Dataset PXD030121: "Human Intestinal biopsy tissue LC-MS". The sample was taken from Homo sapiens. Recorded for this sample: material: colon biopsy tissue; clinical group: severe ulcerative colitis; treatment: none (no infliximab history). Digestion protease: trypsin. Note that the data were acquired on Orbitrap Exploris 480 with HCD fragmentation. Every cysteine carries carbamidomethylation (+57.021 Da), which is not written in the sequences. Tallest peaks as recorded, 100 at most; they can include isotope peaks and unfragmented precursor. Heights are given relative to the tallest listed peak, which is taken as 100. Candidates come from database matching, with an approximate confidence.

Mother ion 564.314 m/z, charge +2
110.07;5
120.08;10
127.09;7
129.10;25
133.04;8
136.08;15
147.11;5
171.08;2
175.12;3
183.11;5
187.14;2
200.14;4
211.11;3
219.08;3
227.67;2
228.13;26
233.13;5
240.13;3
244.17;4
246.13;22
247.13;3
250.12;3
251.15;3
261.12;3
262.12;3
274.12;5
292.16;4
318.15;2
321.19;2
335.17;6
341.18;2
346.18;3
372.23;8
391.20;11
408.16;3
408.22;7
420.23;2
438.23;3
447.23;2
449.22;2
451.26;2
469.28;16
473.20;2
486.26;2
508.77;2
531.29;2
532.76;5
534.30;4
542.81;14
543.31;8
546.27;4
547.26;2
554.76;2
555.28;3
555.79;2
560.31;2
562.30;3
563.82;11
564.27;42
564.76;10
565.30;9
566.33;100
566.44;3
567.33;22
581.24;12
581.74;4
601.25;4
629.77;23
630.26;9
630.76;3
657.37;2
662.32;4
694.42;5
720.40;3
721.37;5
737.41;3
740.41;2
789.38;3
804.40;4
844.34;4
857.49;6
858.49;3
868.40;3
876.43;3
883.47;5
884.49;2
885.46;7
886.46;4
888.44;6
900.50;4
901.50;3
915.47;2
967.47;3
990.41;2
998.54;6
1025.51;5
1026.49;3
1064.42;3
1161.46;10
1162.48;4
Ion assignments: 147.11 is y1 +K | 372.23 is y3 +PQ | 469.28 is y4 +P | 566.33 is y5 +P | 900.50 is y7 +YK(+43.01) | 228.13 is b2 +LN | 391.20 is b3 +Y | 562.30 is b4 +K(+43.01) | 129.10 is y1-H2O | 720.40 is y6-NH3 | 883.47 is y7-NH3 | 211.11 is b2-NH3 | 200.14 is a2 | 292.16 is int(PPP) | 420.23 is int(PPPQ) | 449.22 is int(NYK(+43.01)) | 546.27 is int(NYK(+43.01)P) | 136.08 is Y immonium | 567.33 is y5 13C | 901.50 is y7 13C
Peptide candidates:
  LNYK(+43.01)PPPQK: 90%
Formula: C52H82N14O14
Theoretical neutral mass: 1126.6135 Da
Explained intensity: 39%
Protein's organism: Homo sapiens
Neutral mass: 1126.613 Da
Stretches of unproven order: L1-N2, P7-Q8